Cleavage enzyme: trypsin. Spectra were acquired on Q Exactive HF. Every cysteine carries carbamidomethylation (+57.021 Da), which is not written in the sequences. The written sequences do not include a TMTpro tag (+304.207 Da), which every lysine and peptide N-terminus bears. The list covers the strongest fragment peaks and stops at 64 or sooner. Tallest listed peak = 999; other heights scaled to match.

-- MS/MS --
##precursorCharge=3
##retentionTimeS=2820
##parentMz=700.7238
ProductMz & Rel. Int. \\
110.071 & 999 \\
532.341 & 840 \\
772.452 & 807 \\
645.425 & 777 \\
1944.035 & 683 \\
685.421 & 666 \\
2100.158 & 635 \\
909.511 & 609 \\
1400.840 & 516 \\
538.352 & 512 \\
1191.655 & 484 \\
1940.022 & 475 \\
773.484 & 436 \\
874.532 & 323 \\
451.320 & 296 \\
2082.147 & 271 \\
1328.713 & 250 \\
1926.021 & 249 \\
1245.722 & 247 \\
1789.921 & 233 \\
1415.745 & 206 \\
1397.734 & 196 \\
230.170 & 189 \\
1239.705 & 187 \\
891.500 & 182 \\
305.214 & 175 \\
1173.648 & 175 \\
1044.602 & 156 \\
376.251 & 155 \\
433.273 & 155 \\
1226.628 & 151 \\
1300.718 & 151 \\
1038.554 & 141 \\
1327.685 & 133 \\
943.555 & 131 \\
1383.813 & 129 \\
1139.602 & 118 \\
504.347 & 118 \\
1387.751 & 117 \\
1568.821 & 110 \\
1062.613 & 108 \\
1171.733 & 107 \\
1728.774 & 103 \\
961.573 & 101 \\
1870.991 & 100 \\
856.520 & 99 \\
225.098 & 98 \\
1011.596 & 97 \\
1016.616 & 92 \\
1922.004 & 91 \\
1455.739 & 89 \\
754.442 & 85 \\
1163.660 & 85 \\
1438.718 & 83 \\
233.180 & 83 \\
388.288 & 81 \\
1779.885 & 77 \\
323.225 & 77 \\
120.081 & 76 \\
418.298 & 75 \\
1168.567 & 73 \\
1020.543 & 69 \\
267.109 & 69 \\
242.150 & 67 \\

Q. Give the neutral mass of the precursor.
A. First m/z − 1.00728, then × 3: 2099.150 Da.

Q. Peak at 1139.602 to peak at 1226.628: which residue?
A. A difference of 87.026 is observed; it matches serine (S), residue mass 87.032.

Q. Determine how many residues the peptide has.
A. 14 residues long.

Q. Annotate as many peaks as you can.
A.
y(1)	451.32
y(2)	538.35
y(3)	685.42
y(4)	772.45
y(5)	909.51
y(6)	1038.55
y(7)	1139.60
y(8)	1226.63
y(9)	1327.69
y(10)	1455.74
y(11)	1568.82
b(1)	376.25
b(2)	433.27
b(3)	532.34
b(4)	645.43
b(5)	773.48
b(6)	874.53
b(8)	1062.61
b(9)	1191.66
b(10)	1328.71
b(11)	1415.75
y(4)-H2O	754.44
y(5)-H2O	891.50
y(6)-H2O	1020.54
y(10)-NH3	1438.72
b(6)-H2O	856.52
b(7)-H2O	943.56
b(8)-H2O	1044.60
b(9)-H2O	1173.65
b(11)-H2O	1397.73
a(3)	504.35
a(9)	1163.66
a(10)	1300.72
a(11)	1387.75
prec	2100.16
int(HS)	225.10
int(IQ)	242.15
int(EH)	267.11
H immonium	110.07
F immonium	120.08
whole tag	305.21

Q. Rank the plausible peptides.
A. AGVIQTSTEHSFSK
Probability correct: 99%

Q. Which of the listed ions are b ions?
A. b1, b2, b3, b4, b5, b6, b8, b9, b10 and b11.